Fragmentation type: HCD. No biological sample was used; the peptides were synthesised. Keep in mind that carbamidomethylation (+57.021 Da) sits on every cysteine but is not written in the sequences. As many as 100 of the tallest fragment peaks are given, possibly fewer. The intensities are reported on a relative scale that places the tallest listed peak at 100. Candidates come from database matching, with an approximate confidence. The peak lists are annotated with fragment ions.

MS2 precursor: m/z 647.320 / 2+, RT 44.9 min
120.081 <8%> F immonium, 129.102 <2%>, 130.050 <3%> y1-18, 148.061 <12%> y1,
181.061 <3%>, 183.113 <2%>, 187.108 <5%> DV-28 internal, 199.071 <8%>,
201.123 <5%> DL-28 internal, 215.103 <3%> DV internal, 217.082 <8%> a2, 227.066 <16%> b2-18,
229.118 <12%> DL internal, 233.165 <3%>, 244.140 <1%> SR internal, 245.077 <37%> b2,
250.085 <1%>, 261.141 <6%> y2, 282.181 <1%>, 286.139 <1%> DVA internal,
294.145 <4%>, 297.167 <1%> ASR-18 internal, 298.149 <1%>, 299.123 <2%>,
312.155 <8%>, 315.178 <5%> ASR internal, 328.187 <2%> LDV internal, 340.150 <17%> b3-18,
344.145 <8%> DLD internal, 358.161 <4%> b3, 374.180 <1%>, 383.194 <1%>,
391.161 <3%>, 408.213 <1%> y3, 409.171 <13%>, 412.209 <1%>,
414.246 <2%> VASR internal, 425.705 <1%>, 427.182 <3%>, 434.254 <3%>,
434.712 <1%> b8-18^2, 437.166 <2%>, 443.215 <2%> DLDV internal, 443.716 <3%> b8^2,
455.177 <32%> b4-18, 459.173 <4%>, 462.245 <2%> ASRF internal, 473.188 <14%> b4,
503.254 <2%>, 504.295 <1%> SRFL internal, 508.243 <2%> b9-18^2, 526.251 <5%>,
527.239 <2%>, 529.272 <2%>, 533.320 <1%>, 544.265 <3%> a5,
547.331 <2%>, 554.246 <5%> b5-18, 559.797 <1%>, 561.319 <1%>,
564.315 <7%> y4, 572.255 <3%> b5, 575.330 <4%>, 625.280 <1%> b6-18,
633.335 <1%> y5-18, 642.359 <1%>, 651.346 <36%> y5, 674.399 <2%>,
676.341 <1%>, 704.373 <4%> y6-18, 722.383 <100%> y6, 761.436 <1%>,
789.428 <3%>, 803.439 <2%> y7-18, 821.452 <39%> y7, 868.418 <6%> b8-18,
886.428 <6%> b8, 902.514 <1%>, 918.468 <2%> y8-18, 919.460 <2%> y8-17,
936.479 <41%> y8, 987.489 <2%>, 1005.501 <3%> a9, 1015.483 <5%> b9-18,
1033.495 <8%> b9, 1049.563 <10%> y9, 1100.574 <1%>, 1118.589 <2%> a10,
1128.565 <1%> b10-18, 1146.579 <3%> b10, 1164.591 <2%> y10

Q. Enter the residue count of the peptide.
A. Its length is 11 residues.

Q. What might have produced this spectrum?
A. EDLDVASRFLE
Assignment confidence: 0.99

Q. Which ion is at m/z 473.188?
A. m/z 473.188 = b4; the first 4 residues (EDLD), charge 1+.

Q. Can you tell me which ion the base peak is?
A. Peak m/z 722.383 -> y6: the last 6 residues (ASRFLE), charge 1+.